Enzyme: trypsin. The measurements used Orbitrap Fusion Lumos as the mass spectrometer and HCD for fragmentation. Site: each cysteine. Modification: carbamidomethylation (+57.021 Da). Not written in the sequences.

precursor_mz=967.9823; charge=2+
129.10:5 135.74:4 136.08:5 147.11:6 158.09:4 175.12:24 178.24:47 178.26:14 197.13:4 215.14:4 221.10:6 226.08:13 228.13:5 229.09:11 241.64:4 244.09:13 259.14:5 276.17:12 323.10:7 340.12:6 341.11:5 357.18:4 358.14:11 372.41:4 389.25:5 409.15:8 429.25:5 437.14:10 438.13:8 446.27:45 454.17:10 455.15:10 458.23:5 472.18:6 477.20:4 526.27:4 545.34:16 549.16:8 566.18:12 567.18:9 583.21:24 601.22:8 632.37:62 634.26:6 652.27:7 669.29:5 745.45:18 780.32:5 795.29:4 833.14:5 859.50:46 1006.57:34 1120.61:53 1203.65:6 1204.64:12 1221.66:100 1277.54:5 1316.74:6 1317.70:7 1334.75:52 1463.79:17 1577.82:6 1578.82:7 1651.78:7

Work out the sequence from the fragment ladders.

For precursor m/z 967.9823 and charge 2+: neutral mass 1933.950 Da.

Stepping through the y ions from the C-terminus, beginning from water plus a proton (19.018):
y1 175.12: +156.10 = R
y2 276.17: +101.05 = T
y3 389.25: +113.08 = L/I
y4 446.27: +57.02 = G
y5 545.34: +99.07 = V
y6 632.37: +87.03 = S
y7 745.45: +113.08 = L/I
y8 859.50: +114.05 = N
y9 1006.57: +147.07 = F
y10 1120.61: +114.04 = N
y11 1221.66: +101.05 = T
y12 1334.75: +113.09 = L/I
y13 1463.79: +129.04 = E
y14 1577.82: +114.03 = N
Remainder from the last y ion to MH+: 357.14 = an open gap

Start at 1.007 (a proton) and follow the b series from the N-terminus:
b2 244.09: +243.08 = possibly D + Q, or E + N, or G + W (order not shown)
b3 358.14: +114.05 = N
b4 472.18: +114.04 = N
b5 601.22: +129.04 = E

Together the steps give [243.08]NNELTNFNLSVGLTR, with each open stretch written as its mass. L stands for leucine or isoleucine, which have the same mass.

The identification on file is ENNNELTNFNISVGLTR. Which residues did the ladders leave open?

243.08: EN, 243.086 by calculation
Peptide mass: 1933.949 Da (calculated).

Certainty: 99%
Peak identities:
ion	m/z
y1-NH3	158.09
y1	175.12
internal-LT-H2O	197.13
internal-LT	215.14
b2-H2O	226.08
internal-NI	228.13
internal-NN	229.09
b2	244.09
y2-NH3	259.14
y2	276.17
b3-H2O	340.12
b3-NH3	341.11
internal-NEL	357.18
b3	358.14
y3	389.25
y4-NH3	429.25
y4	446.27
b4-H2O	454.17
b4-NH3	455.15
internal-NELT	458.23
b4	472.18
y5	545.34
b5-H2O	583.21
b5	601.22
y6	632.37
y7	745.45
y8	859.50
y9	1006.57
y10	1120.61
y11-H2O	1203.65
y11-NH3	1204.64
y11	1221.66
y12-H2O	1316.74
y12-NH3	1317.70
y12	1334.75
y13	1463.79
y14	1577.82
y14 iso1	1578.82